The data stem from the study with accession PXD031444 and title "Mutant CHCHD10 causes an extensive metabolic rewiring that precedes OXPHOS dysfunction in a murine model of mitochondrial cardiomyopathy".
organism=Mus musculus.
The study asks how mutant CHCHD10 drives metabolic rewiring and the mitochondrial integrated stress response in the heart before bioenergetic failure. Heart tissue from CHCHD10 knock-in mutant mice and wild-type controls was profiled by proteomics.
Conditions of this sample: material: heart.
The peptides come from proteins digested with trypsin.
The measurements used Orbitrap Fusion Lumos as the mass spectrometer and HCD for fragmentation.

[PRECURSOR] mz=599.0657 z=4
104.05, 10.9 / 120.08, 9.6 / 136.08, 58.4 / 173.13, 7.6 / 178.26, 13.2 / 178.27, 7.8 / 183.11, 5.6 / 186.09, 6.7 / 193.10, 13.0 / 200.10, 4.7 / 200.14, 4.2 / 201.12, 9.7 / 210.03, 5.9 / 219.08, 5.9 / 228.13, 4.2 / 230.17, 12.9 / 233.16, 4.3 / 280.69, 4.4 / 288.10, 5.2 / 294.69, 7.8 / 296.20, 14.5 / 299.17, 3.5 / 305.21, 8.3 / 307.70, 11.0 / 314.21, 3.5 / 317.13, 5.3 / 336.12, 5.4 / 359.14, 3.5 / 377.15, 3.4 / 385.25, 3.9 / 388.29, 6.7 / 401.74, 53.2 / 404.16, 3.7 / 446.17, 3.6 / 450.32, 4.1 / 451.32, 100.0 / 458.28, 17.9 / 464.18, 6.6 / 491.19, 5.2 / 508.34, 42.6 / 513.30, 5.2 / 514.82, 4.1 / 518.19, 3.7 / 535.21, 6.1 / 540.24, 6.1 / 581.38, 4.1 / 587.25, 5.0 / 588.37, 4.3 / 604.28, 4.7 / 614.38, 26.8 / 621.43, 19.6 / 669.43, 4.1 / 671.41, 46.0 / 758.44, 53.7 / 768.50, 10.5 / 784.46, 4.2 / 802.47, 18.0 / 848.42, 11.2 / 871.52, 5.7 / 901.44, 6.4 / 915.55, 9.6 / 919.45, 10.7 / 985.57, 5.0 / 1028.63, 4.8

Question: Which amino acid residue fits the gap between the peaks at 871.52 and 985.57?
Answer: The gap equals 114.05 and corresponds to asparagine (N), which has a residue mass of 114.04.

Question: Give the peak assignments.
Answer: y1 +K[TMTpro] at 451.32; y2 +Y at 614.38; y2(2+) at 307.70; y3 +G at 671.41; y4 +S at 758.44; y5 +I at 871.52; y6 +N at 985.57; b2 +VT at 201.12; b3 +I at 314.21; b4 +A at 385.25; b5 +Q at 513.30; b8 +GYD at 848.42; b9 +A at 919.45; b2-H2O at 183.11; b3-H2O at 296.20; b9-H2O at 901.44; a2 at 173.13; QG internal at 186.09; AQ internal at 200.10; NI-CO internal at 200.14; SM internal at 219.08; NI internal at 228.13; ANI internal at 299.17; MAN internal at 317.13; GYD internal at 336.12; SSMA internal at 377.15; SMAN internal at 404.16; QGYD internal at 464.18; imm. M at 104.05; imm. Y at 136.08; intact tag at 305.21

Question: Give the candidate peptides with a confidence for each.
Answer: VTIAQGYDALSSMANISGYK[TMTpro], probability 0.99